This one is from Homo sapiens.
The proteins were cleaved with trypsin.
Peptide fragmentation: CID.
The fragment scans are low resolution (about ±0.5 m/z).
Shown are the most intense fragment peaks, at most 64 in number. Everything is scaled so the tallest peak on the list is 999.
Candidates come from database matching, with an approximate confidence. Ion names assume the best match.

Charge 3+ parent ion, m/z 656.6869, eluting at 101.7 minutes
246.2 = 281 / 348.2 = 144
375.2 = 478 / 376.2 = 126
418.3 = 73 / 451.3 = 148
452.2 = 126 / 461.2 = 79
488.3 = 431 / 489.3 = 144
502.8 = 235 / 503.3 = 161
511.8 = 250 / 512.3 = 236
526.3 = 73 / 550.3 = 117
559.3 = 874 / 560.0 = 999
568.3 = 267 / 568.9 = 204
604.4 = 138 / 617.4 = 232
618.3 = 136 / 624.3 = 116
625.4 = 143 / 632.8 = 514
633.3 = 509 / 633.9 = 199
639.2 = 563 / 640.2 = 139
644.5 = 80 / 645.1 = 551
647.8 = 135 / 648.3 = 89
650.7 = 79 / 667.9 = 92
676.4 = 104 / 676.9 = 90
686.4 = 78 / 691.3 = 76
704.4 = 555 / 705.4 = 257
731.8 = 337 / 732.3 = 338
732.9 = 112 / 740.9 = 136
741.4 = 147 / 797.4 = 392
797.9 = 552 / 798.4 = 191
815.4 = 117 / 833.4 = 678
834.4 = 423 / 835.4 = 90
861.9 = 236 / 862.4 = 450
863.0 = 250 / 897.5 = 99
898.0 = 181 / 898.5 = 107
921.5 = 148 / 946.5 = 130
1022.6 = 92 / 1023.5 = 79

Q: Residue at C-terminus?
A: Arginine [R].

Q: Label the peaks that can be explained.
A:
246.2 y2+
375.2 y3+
488.3 y4+
617.4 y5+
704.4 y6+
833.4 y7+
946.5 y8+
639.2 y11++
732.3 y13++
418.3 b1+
604.4 b3+
691.3 b4+
921.5 b6+
461.2 b6++
1022.6 b7+
511.8 b7++
568.3 b8++
632.8 b9++
676.4 b10++
740.9 b11++
797.9 b12++
862.4 b13++
898.0 b14++
686.4 y6-H2O+
502.8 b7-H2O++
559.3 b8-H2O++
650.7 parent-H2O+++
376.2 y3+ iso1
489.3 y4+ iso1
705.4 y6+ iso1
834.4 y7+ iso1

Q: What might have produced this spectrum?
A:
  [TMTpro]-LSVSTETLESELEAR: secure

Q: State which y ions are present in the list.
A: y2, y3, y4, y5, y6, y7, y8, y11 and y13.

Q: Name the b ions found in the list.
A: b1, b3, b4, b6, b7, b8, b9, b10, b11, b12, b13 and b14.